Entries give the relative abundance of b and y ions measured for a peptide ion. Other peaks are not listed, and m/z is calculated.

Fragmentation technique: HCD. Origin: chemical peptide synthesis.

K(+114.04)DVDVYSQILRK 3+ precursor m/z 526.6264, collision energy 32
147.113 [35] y1
303.214 [9] y2
358.172 [18] b2
372.740 [26] y6²⁺
416.298 [49] y3
454.272 [22] y7²⁺
503.806 [12] y8²⁺
529.382 [62] y4
561.319 [14] y9²⁺
572.267 [23] b4
610.854 [30] y10²⁺
657.441 [58] y5
668.367 [56] y11²⁺
671.336 [72] b5
744.473 [100] y6
834.399 [12] b6
907.536 [44] y7
1006.604 [12] y8

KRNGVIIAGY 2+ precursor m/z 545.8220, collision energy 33
182.081 [100] y1
239.103 [57] y2
278.172 [4] b5²⁺
310.140 [13] y3
334.714 [17] b6²⁺
391.256 [9] b7²⁺
423.224 [4] y4
426.774 [6] b8²⁺
455.285 [4] b9²⁺
555.336 [13] b5
668.420 [46] b6
781.504 [42] b7
852.541 [26] b8
909.563 [13] b9

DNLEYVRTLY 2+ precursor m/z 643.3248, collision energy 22
182.081 [54] y1
230.077 [90] b2
295.165 [9] y2
343.161 [51] b3
396.213 [6] y3
445.722 [5] b7²⁺
472.204 [43] b4
496.246 [33] b8²⁺
528.790 [19] y8²⁺
552.314 [58] y4
552.788 [22] b9²⁺
585.811 [1] y9²⁺
635.267 [17] b5
651.382 [50] y5
734.336 [8] b6
814.446 [100] y6
890.437 [12] b7
943.488 [83] y7
991.484 [26] b8
1056.572 [26] y8
1104.568 [34] b9

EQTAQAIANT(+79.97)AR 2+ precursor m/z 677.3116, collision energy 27
175.119 [12] y1
246.156 [24] y2
258.108 [27] b2
359.156 [11] b3
427.170 [6] y3
430.193 [8] b4
462.719 [5] y8²⁺
498.237 [2] y9²⁺
541.213 [22] y4
548.761 [4] y10²⁺
558.252 [6] b5
612.250 [100] y5
612.790 [1] y11²⁺
629.289 [14] b6
725.334 [65] y6
742.373 [6] b7
796.371 [88] y7
813.410 [3] b8
924.430 [27] y8
995.467 [34] y9
1096.515 [53] y10

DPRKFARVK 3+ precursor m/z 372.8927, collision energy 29
310.698 [67] y5²⁺
473.319 [100] y4
501.322 [33] y8²⁺

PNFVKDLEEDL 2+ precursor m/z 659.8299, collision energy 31
132.102 [38] y1
212.103 [100] b2
247.129 [63] y2
359.171 [60] b3
376.171 [10] y3
458.240 [44] b4
472.248 [13] b8²⁺
505.214 [3] y4
536.769 [16] b9²⁺
586.335 [6] b5
594.283 [76] b10²⁺
618.298 [4] y5
701.362 [14] b6
814.446 [15] b7
861.420 [39] y7
943.488 [32] b8
960.488 [25] y8
1072.531 [23] b9
1107.557 [37] y9
1187.558 [25] b10
1221.600 [25] y10

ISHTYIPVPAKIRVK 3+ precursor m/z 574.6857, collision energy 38
147.113 [11] y1
201.123 [3] b2
246.181 [3] y2
322.234 [3] y5²⁺
338.182 [7] b3
357.753 [4] y6²⁺
402.282 [4] y3
406.279 [42] y7²⁺
406.719 [4] b7²⁺
439.230 [9] b4
504.340 [2] y9²⁺
515.366 [17] y4
602.293 [38] b5
643.461 [21] y5
714.498 [27] y6
715.377 [38] b6
811.551 [100] y7
910.620 [3] y8
1007.672 [13] y9

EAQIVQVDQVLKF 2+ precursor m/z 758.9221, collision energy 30
166.086 [2] y1
201.087 [6] b2
294.181 [51] y2
329.146 [100] b3
407.265 [17] y3
442.230 [47] b4
506.334 [9] y4
541.298 [17] b5
634.392 [9] y5
658.882 [2] y11²⁺
669.357 [18] b6
749.419 [25] y6
768.425 [7] b7
848.488 [27] y7
883.452 [7] b8
976.546 [57] y8
1011.511 [4] b9
1075.615 [75] y9
1110.579 [7] b10
1188.699 [29] y10
1223.663 [2] b11
1316.757 [5] y11

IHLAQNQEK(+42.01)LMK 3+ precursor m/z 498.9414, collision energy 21
147.113 [35] y1
251.150 [20] b2
278.153 [28] y2
282.169 [8] b5²⁺
339.190 [32] b6²⁺
364.234 [9] b3
391.237 [26] y3
403.219 [37] b7²⁺
435.271 [22] b4
466.747 [17] y7²⁺
467.741 [16] b8²⁺
552.793 [25] b9²⁺
561.343 [67] y4
563.330 [51] b5
609.336 [26] b10²⁺
622.837 [5] y10²⁺
674.856 [7] b11²⁺
677.373 [31] b6
690.385 [100] y5
818.444 [22] y6
932.487 [8] y7

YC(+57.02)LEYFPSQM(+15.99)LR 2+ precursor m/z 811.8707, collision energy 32
175.119 [11] y1
288.203 [5] y2
324.101 [81] b2
374.195 [3] y6²⁺
435.238 [2] y3
437.185 [22] b3
563.297 [2] y4
566.228 [19] b4
650.329 [6] y5
729.291 [2] b5
730.339 [5] y11²⁺
747.382 [100] y6
894.450 [47] y7
1057.514 [36] y8
1186.556 [17] y9
1299.640 [13] y10

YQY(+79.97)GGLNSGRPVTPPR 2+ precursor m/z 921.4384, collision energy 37
175.119 [33] y1
272.172 [12] y2
292.129 [34] b2
369.224 [100] y3
440.262 [6] y8²⁺
470.272 [26] y4
483.778 [10] y9²⁺
535.159 [15] b3
540.799 [13] y10²⁺
569.341 [3] y5
592.180 [4] b4
597.341 [7] y11²⁺
625.852 [12] y12²⁺
649.202 [5] b5
654.363 [27] y13²⁺
666.393 [84] y6
762.286 [3] b6
775.877 [12] y14²⁺
876.329 [3] b7
879.516 [5] y8
966.548 [6] y9
1080.591 [3] y10
1372.604 [6] b12
1473.652 [2] b13

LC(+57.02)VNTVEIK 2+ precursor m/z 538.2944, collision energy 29
147.113 [10] y1
260.197 [13] y2
274.122 [56] b2
373.190 [5] b3
389.239 [9] y3
481.752 [16] y8²⁺
488.308 [5] y4
589.356 [9] y5
687.349 [2] b6
703.398 [45] y6
802.467 [100] y7
816.392 [2] b7
962.498 [34] y8